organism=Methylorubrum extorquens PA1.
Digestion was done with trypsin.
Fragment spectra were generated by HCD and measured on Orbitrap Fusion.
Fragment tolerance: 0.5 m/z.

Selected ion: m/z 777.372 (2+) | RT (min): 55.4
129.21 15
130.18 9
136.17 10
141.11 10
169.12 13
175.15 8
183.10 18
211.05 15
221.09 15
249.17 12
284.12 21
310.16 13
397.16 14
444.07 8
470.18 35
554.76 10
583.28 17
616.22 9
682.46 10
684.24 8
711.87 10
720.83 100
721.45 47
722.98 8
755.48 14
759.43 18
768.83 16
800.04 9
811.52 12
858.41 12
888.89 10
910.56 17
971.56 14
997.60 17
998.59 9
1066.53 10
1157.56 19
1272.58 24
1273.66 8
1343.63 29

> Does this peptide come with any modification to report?
Yes. On the peptide: carbamidomethylation on C5 and carbamidomethylation on C11.

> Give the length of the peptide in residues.
Length: 13 residues.

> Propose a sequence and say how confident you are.
IPADC[Carbamidomethyl]SVEVIC[Carbamidomethyl]YK, 0.99

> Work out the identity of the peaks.
  310.16 y2+
  470.18 y3+
  583.28 y4+
  682.46 y5+
  811.52 y6+
  910.56 y7+
  997.60 y8+
  1157.56 y9+
  1272.58 y10+
  1343.63 y11+
  720.83 y12++
  211.05 b2+
  397.16 b4+
  971.56 b9+
  129.21 y1-H2O+
  711.87 y12-H2O++
  1066.53 b10-H2O+
  183.10 a2+
  136.17 imm(Y)
  998.59 y8+ M+1
  1273.66 y10+ M+1

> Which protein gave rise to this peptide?
Peptidase (TK0001_5385, A0A2N9AXB6), residues 356 to 368 (not unique: other genes encoding it, 1).

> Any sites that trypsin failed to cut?
There are none.

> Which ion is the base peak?
The ion y12++ gives the peak at m/z 720.83; it corresponds to the last 12 residues (PADCSVEVICYK), charge 2+.